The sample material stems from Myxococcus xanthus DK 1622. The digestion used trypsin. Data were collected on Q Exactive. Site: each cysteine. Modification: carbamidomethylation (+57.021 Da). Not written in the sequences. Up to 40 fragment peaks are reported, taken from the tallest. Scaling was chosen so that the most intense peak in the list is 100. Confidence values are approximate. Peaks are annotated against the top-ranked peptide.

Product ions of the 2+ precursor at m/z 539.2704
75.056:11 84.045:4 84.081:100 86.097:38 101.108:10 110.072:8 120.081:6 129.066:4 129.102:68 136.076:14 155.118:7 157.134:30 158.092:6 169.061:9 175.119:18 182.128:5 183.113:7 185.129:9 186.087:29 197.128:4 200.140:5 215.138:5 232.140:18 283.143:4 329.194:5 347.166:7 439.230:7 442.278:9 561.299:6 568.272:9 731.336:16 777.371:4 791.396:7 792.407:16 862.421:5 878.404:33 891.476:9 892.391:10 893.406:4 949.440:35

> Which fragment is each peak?
E-H2O immonium 84.045, K-NH3 immonium 84.081, a1 101.108, F immonium 120.081, Y immonium 136.076, y1-NH3 158.092, y1 175.119, b2-H2O 182.128, b2-NH3 183.113, b2 200.140, b3-H2O 329.194, y3 439.230, y4 568.272, y5 731.336, y6 878.404, y7 949.440

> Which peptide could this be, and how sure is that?
KAFYEYTR (confident)